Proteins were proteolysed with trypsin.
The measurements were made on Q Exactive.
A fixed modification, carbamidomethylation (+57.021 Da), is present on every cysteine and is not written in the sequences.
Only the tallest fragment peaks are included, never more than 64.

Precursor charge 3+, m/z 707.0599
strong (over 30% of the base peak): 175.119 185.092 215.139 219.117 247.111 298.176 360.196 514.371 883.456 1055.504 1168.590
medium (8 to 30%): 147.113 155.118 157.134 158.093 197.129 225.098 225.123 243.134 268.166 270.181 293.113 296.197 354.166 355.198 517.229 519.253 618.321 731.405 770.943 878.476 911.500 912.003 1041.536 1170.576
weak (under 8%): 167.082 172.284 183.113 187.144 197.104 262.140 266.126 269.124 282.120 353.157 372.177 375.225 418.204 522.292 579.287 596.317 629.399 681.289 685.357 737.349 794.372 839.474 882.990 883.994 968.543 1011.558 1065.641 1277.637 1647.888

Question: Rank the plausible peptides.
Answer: [Acetyl]-AALGSHQSALLENRDILLR (prob. 0.99)

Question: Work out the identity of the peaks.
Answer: {"158.09": "y1-NH3", "167.08": "b2-H2O", "175.12": "y1", "185.09": "b2", "270.18": "a3", "282.12": "int(GSH)", "298.18": "b3", "353.16": "int(SHQ)", "355.20": "b4", "514.37": "y4", "579.29": "b6", "629.40": "y5", "770.94": "y13^2", "794.37": "b8", "839.47": "y14^2", "882.99": "y15^2", "911.50": "y16^2", "912.00": "y16^2 iso1", "1011.56": "y8-NH3"}

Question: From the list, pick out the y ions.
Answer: y1, y4, y5, y13, y14, y15 and y16.